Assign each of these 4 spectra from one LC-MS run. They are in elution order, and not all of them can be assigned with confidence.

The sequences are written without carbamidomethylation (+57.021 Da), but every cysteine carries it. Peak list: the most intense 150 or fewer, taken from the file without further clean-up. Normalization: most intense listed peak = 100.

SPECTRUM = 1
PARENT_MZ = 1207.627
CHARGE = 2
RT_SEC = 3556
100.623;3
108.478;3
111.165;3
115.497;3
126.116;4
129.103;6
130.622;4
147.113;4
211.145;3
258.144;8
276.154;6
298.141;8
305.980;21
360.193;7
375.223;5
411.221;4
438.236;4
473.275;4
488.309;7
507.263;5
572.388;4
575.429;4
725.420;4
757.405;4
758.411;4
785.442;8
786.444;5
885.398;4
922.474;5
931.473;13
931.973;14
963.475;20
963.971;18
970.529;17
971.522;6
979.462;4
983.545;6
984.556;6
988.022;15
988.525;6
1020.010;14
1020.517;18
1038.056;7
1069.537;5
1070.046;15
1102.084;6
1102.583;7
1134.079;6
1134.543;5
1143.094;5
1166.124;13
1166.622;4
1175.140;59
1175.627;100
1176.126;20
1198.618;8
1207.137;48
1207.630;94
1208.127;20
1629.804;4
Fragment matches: [(147.113, "y1 +K"), (276.154, "y2 +E"), (375.223, "y3 +V"), (488.309, "y4 +I"), (785.442, "y7 +PAE"), (983.545, "y9 +PT"), (211.145, "b2 +LP"), (473.275, "b4 +VY"), (757.405, "b6 +FH"), (970.529, "b8 +GR"), (129.103, "y1-H2O"), (258.144, "y2-H2O"), (758.411, "b6 M+1"), (786.444, "y7 M+1"), (984.556, "y9 M+1")]
Peptide: LPVYFHGRPGGM(ox)TPTPAEIVEK picked at isotope +2
Certainty: 90%
Modified residues: oxidation on M12; Protein: Ferredoxin/flavodoxin oxidoreductase,alpha subunit (CD630_01160, Q18CK8); Position in protein: 323-344

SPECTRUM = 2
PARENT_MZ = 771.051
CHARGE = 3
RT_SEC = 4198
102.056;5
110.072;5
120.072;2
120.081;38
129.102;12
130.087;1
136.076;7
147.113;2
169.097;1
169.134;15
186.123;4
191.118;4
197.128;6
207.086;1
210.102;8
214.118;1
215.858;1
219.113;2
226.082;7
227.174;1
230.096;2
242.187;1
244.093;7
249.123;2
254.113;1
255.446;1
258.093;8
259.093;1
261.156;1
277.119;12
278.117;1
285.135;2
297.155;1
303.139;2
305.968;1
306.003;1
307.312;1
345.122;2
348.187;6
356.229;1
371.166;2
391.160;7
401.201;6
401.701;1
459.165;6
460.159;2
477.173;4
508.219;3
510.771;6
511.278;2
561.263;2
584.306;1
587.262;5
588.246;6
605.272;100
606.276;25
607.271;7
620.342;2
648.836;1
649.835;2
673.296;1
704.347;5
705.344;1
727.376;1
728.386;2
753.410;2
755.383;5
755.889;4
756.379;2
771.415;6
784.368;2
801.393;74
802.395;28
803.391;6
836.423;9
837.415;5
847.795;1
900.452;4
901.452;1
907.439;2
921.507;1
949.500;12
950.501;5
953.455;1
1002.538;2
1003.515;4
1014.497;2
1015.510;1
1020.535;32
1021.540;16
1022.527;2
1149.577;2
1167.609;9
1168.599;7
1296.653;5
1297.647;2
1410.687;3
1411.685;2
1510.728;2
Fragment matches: [(147.113, "y1 +K"), (261.156, "y2 +N"), (348.187, "y3 +S"), (508.219, "y4 +C"), (605.272, "y5 +P"), (303.139, "y5++"), (704.347, "y6 +V"), (801.393, "y7 +P"), (401.201, "y7++"), (900.452, "y8 +V"), (1014.497, "y9 +N"), (242.187, "b2 +KL"), (356.229, "b3 +N"), (620.342, "b5 +YT"), (836.423, "b7 +SE"), (949.500, "b8 +L"), (1020.535, "b9 +A"), (510.771, "b9++"), (1167.609, "b10 +F"), (584.306, "b10++"), (1296.653, "b11 +E"), (648.836, "b11++"), (1410.687, "b12 +N"), (755.383, "b13++ +V"), (129.102, "y1-H2O"), (130.087, "y1-NH3"), (587.262, "y5-H2O"), (588.246, "y5-NH3"), (784.368, "y7-NH3"), (1002.538, "b9-H2O"), (1003.515, "b9-NH3"), (921.507, "a8"), (169.134, "internal VP-CO"), (186.123, "internal NV-CO"), (191.118, "internal AF-CO"), (197.128, "internal VP"), (214.118, "internal NV"), (219.113, "internal AF"), (226.082, "internal EN-H2O"), (230.096, "internal PC-CO"), (244.093, "internal EN"), (249.123, "internal FE-CO"), (258.093, "internal PC"), (277.119, "internal FE"), (345.122, "internal PCS"), (391.160, "internal FEN"), (459.165, "internal PCSN"), (102.056, "E immonium"), (120.081, "F immonium"), (136.076, "Y immonium"), (259.093, "internal PC M+1"), (401.701, "y7++ M+1"), (511.278, "b9++ M+1"), (606.276, "y5 M+1"), (705.344, "y6 M+1"), (755.889, "b13++ M+1"), (802.395, "y7 M+1"), (803.391, "y7 M+2"), (901.452, "y8 M+1"), (950.501, "b8 M+1"), (1021.540, "b9 M+1"), (1297.647, "b11 M+1"), (1411.685, "b12 M+1")]
Peptide: KLNYTSELAFENVPVPCSNK picked at isotope +1
Certainty: 99%
Modified residues: only the fixed ones; Protein: N-carbamoyl-L-amino acid hydrolase (CD630_20270, Q187Z4); Position in protein: 309-328

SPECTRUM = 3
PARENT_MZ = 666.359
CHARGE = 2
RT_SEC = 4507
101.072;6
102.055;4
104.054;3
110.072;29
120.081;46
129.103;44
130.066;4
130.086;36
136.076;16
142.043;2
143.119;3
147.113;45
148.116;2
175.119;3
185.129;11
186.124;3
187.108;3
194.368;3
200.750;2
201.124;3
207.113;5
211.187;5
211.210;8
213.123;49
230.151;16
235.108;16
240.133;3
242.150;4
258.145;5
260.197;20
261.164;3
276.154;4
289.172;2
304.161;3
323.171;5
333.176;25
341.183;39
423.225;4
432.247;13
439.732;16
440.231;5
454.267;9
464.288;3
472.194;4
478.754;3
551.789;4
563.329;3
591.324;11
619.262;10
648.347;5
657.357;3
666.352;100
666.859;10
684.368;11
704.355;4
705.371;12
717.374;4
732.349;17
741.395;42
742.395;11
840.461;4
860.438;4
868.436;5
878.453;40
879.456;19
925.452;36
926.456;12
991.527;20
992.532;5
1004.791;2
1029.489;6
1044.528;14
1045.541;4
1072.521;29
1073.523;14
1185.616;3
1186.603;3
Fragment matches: [(147.113, "y1 +K"), (260.197, "y2 +I"), (464.288, "y4 +GF"), (684.368, "y6 +GY"), (741.395, "y7 +G"), (878.453, "y8 +H"), (439.732, "y8++"), (991.527, "y9 +L"), (213.123, "b2 +(fo)-AL"), (341.183, "b3 +Q"), (454.267, "b4 +L"), (591.324, "b5 +H"), (648.347, "b6 +G"), (705.371, "b7 +G"), (868.436, "b8 +Y"), (925.452, "b9 +G"), (1072.521, "b10 +F"), (1185.616, "b11 +I"), (129.103, "y1-H2O"), (130.086, "y1-NH3"), (551.789, "y10-NH3++"), (323.171, "b3-H2O"), (185.129, "a2"), (563.329, "a5"), (1044.528, "a10"), (657.357, "precursor-H2O++"), (242.150, "internal LQ"), (101.072, "Q immonium"), (110.072, "H immonium"), (120.081, "F immonium"), (136.076, "Y immonium"), (148.116, "y1 M+1"), (440.231, "y8++ M+1"), (742.395, "y7 M+1"), (879.456, "y8 M+1"), (926.456, "b9 M+1"), (992.532, "y9 M+1"), (1073.523, "b10 M+1")]
Peptide: (fo)-ALQLHGGYGFIK
Certainty: 80%
Also possible: anything else [20%]

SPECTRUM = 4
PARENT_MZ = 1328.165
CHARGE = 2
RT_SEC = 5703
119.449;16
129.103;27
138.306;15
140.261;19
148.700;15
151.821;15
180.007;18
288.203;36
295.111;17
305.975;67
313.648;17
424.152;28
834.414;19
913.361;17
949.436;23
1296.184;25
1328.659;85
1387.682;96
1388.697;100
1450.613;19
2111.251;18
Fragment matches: [(288.203, "y2 +LR"), (834.414, "y7"), (949.436, "y8 +D"), (1387.682, "y12"), (295.111, "b2 +FM(ox)"), (424.152, "b3 +E")]
Peptide: FM(ox)EIVNKFEIPVIEDNPYGDLR picked at isotope +1
Certainty: 90%
Modified residues: oxidation on M2; Protein: Aminotransferase (CD630_36640, Q181R8); Position in protein: 190-211

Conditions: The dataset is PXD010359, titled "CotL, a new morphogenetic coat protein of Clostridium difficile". The sample was sourced from Clostridioides difficile 630. The study characterises CotL, a spore coat protein of Clostridioides difficile needed for assembly of the spore coat and exosporium. Shotgun proteomics of purified spores was used to identify spore proteins. Only one run, from strain 630 spores, is deposited here. Sample details: strain: 630; material: spores; extract: total spore proteins, urea 8 M. Proteins were digested with trypsin. Instrument: Q Exactive HF, HCD.